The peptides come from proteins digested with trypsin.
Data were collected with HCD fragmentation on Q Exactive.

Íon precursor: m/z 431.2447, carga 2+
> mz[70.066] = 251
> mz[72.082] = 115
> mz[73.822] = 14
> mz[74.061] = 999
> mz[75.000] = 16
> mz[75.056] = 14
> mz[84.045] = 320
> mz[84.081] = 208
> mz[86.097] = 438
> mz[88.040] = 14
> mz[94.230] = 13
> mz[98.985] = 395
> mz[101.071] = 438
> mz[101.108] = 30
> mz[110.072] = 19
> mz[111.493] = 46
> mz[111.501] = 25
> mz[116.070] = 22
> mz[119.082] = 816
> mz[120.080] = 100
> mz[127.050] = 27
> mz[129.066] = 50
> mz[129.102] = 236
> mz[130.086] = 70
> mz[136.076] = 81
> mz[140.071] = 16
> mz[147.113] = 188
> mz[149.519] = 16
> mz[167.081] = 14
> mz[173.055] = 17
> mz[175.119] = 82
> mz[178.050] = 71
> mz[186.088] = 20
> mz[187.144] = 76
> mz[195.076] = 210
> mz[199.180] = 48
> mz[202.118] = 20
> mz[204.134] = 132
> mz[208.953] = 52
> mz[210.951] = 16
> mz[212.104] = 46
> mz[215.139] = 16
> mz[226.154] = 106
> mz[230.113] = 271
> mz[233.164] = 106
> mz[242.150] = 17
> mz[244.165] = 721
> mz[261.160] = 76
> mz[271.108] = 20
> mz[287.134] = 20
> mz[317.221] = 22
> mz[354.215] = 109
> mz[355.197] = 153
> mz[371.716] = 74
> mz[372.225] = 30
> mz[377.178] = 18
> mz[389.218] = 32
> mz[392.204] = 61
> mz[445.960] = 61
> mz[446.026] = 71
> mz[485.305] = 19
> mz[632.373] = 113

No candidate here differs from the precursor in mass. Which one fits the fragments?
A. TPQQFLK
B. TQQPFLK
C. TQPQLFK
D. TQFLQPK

Answer: D
Matching b and y ions: 1 for A, 3 for B, 3 for C and 7 for D.

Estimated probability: 99%
Peak assignments:
y1+	147.113
y2+	244.165
y3+	372.225
y4+	485.305
y5+	632.373
b2+	230.113
b3+	377.178
y1-H2O+	129.102
y1-NH3+	130.086
y2-H2O+	226.154
y3-H2O+	354.215
y3-NH3+	355.197
b2-H2O+	212.104
a1+	74.061
a2+	202.118
internal FL-CO	233.164
internal LQ	242.150
internal FL	261.160
internal QFL	389.218
imm P	70.066
imm Q-NH3	84.045
imm K-NH3	84.081
imm L/I	86.097
imm Q	101.071
imm K	101.108
imm F	120.080